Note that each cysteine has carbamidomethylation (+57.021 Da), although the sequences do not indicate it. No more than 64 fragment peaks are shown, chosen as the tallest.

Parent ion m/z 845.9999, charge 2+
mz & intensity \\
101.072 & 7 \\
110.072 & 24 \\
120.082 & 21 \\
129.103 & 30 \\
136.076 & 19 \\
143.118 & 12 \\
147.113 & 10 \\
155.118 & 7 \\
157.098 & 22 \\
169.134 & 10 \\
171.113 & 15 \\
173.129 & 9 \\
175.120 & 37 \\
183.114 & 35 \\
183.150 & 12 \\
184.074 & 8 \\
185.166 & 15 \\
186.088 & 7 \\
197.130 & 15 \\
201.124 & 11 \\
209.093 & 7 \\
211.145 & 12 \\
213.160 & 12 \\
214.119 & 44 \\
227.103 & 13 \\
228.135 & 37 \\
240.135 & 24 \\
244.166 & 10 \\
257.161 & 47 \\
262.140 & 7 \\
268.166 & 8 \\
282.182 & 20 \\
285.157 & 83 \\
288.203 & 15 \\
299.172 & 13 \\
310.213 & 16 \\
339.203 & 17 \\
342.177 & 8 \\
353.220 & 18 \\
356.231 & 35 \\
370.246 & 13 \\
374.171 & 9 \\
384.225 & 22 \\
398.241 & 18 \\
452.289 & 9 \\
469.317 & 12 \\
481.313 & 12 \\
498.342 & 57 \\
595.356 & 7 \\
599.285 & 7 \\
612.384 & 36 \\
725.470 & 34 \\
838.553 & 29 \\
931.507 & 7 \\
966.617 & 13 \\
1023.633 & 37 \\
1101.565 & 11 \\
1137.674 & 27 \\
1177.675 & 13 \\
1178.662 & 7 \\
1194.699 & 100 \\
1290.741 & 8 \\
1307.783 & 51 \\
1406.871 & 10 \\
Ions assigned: immonium Q 101.07, a2 129.10, AV-CO internal 143.12, b2 157.10, AV internal 171.11, y1 175.12, PI-CO internal 183.15, VL-CO internal 185.17, GQ internal 186.09, PI internal 211.15, VL internal 213.16, b3 214.12, LN internal 228.14, a4 257.16, b4 285.16, y2 288.20, GQL internal 299.17, LGNG internal 342.18, a5 356.23, b5 384.23, y4-NH3 481.31, y4 498.34, y5-NH3 595.36, y5 612.38, y6 725.47, y7 838.55, y8 966.62, y9 1023.63, y10 1137.67, y11-NH3 1177.68, y11 1194.70, y12 1307.78
Candidate: GVGAVLGNGQLLNPILR
ID confidence: 99%
Lower-ranked matches: n/a
Theoretical neutral mass: 1689.9890 Da; Precursor error: -2.2 ppm; Share of listed intensity explained: 68%; Bond coverage: 14 of 16; From protein: Dolichyl-diphosphooligosaccharide--protein glycosyltransferase subunit WBP1 (NCU00669, Q7SHY4); Organism: Neurospora crassa; Precursor neutral mass: 1689.985 Da; Residues whose order the peaks leave open: G1-V2, P14-I15

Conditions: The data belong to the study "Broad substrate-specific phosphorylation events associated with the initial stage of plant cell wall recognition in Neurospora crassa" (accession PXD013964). Taxonomy: Neurospora crassa. Sample details: strain: FGSC 2489; genotype: wild type; medium: Vogel's salts, pre-grown on 2% sucrose; treatment: cellobiose; dose: 0.5%; time: 2 minute. Peptides were generated by digestion with trypsin. Instrument of acquisition: Q Exactive.